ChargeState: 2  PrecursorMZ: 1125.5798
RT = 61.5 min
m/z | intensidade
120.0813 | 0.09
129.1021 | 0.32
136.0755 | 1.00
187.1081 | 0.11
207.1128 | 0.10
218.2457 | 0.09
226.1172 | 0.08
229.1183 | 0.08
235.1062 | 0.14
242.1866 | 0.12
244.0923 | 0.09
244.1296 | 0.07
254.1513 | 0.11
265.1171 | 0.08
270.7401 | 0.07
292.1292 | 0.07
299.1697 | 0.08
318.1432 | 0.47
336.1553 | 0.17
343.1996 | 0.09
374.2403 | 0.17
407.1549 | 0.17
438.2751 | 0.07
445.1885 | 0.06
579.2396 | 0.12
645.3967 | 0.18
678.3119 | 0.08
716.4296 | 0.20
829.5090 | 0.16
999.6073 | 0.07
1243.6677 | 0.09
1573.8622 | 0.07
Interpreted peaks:
* 374.2403 = y3 +KNL
* 645.3967 = y6 +GTL
* 716.4296 = y7 +A
* 829.5090 = y8 +L
* 999.6073 = y10 +GI
* 1243.6677 = y12 +DE
* 336.1553 = b3 +ATY
* 579.2396 = b6 +AGD
* 678.3119 = b7 +V
* 229.1183 = y2-NH3
* 318.1432 = b3-H2O
* 207.1128 = internal YA-CO
* 235.1062 = internal YA
* 242.1866 = internal LK
* 244.0923 = internal AGD
* 265.1171 = internal TY
* 292.1292 = internal YAG
* 343.1996 = internal LAGT
* 407.1549 = internal YAGD
* 136.0755 = Imm-Y
Interpretation: ATYAGDVTDIDEGILAGTLKNL (prob. 90%)
Bond coverage: 9 of 21
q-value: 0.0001
Stretches of unproven order: A1-Y3, A4-D6, T8-I10, D11-E12, G13-I14, G17-L19, K20-L22

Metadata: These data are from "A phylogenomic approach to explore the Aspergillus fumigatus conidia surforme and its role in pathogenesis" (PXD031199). Conditions of this sample: material: conidial surface peptides (trypsin shaving); medium: potato dextrose agar. The sample was digested using trypsin. The experiment used Q Exactive HF as its mass spectrometer.